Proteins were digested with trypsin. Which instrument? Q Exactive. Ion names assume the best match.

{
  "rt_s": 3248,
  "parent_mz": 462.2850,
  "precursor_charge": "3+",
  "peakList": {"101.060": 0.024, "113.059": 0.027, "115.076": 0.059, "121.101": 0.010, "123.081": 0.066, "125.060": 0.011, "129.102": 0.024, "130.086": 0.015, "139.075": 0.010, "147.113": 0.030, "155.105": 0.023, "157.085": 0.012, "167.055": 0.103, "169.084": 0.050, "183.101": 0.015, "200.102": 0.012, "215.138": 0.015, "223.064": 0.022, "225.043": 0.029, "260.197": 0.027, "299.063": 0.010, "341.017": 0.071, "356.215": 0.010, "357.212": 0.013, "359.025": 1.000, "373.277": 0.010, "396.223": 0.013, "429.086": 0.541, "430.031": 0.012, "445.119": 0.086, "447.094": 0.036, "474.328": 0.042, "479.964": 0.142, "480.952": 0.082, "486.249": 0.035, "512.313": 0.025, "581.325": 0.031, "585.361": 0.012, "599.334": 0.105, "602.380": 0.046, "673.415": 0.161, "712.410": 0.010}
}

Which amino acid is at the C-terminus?
K, lysine.

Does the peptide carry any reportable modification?
No, nothing to report.

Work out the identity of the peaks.
129.102 y1-H2O, 130.086 y1-NH3, 147.113 y1, 260.197 y2, 357.212 b3, 373.277 y3, 474.328 y4, 486.249 b4, 581.325 b5-H2O, 585.361 y5-NH3, 599.334 b5, 602.380 y5, 673.415 y6, 712.410 b6

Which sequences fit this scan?
DKLELIAQTLLK
Confidence: 99%

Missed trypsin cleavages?
The peptide has 1, after K2.